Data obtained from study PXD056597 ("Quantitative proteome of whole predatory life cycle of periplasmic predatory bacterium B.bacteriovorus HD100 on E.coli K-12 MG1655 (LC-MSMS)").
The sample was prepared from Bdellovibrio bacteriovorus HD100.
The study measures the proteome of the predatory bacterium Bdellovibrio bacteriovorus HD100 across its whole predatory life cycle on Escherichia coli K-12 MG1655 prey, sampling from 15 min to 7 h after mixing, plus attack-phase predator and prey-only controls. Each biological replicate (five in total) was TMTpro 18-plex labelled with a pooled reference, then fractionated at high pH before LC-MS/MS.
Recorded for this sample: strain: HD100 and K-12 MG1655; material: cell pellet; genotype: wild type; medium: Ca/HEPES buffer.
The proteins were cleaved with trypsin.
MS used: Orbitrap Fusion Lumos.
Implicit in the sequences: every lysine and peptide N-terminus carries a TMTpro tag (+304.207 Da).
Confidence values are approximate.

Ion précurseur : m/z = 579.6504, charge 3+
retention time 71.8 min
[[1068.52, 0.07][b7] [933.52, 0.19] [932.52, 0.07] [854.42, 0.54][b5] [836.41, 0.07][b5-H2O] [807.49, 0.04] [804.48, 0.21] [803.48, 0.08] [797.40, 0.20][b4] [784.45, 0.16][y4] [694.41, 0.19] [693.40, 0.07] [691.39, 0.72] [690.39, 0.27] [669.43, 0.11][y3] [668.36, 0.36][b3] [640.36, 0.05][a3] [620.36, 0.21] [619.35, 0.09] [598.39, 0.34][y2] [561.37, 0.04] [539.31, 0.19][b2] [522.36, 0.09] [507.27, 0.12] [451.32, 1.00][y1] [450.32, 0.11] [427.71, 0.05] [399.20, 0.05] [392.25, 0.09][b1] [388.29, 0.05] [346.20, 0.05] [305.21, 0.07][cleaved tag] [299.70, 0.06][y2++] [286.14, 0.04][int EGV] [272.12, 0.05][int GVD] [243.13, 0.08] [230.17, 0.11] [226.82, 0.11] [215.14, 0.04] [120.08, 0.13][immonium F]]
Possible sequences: {"SFEEGVDAFK": "secure, 99%"}
Chemical formula: C67[13C]14H123N13[15N]4O24
Calculated mass: 1735.9278 Da
Precursor mass error: +0.9 ppm
Matched intensity: 54%
Backbone bonds with an ion: 9 of 9
Protein: Putative periplasmic protease (Bd1271, Q6MNI3)
Residues: 107-116
Organism: Bdellovibrio bacteriovorus
Observed mass: 1735.929 Da
Order taken from the database: none